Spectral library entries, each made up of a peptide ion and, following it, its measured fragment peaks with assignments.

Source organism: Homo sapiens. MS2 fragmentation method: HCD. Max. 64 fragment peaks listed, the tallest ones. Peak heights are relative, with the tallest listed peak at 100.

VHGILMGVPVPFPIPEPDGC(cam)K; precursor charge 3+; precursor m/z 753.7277
120.081   9 (F immonium)
129.102   12 (y1-H2O+)
136.076   8
147.113   11 (y1+)
159.092   30
169.134   15 (internal-VP-CO)
173.129   6
175.119   10
179.049   16
181.072   8
183.149   24 (internal-PI-CO)
187.144   9
197.129   6 (internal-VP)
199.181   15 (internal-IL-CO)
201.124   10
211.144   15 (internal-PI)
215.139   8
217.133   34 (internal-PF-CO)
227.103   14 (internal-PE)
227.175   13 (internal-IL)
237.136   6 (b2+)
245.128   24 (internal-PF)
247.145   8
250.086   11
272.172   20
287.134   8
294.156   16 (b3+)
296.196   10 (internal-VPV)
342.181   10 (internal-PFP)
364.165   11 (y3+)
379.246   7 (a4+)
401.673   10 (y7++)
407.240   11 (b4+)
472.251   10
520.322   10 (b5+)
571.322   12
576.245   57 (y5+)
641.264   7
651.365   11 (b6+)
680.398   6
684.404   11
708.387   36 (b7+)
711.335   20
737.315   15
779.459   15 (a8+)
802.340   100 (y7+)
807.454   69 (b8+)
815.452   8
830.459   6
903.498   7
904.497   12
929.487   18
943.549   7
1003.577   18 (b10+)
1012.476   42 (y9+)
1014.592   6
1077.576   7
1078.569   14
1092.553   16
1159.560   7
1256.596   16 (y11+)
1257.617   6
1278.633   11
1279.633   11
How sure: 99%

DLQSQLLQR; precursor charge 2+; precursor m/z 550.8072
110.072   2
120.081   1
129.102   1
138.047   1
141.066   2
141.102   1
143.069   1
156.102   2
158.093   2 (y1-NH3+)
159.077   2
164.624   1
171.077   1
175.119   22 (y1+)
183.113   8
194.087   1
198.088   3 (internal-QS-H2O)
199.070   1
201.124   100 (a2+)
216.098   6 (internal-QS)
227.218   1
228.135   2
229.119   23 (b2+)
242.150   3 (internal-LQ)
246.145   7
270.145   1
286.151   9 (y2-NH3+)
296.632   1
303.178   25 (y2+)
309.120   9
326.150   2
327.131   4
329.182   3 (a3+)
339.167   2 (b3-H2O+)
357.177   9 (b3+)
382.309   1
416.262   29 (y3+)
418.738   6
419.232   2
426.201   3 (b4-H2O+)
427.746   28 (y7-H2O++)
440.213   2
444.206   2 (b4+)
504.021   2
529.346   28 (y4+)
640.379   3 (y5-NH3+)
657.406   23 (y5+)
744.436   89 (y6+)
854.481   8 (y7-H2O+)
855.474   23 (y7-NH3+)
872.493   42 (y7+)
How sure: 99%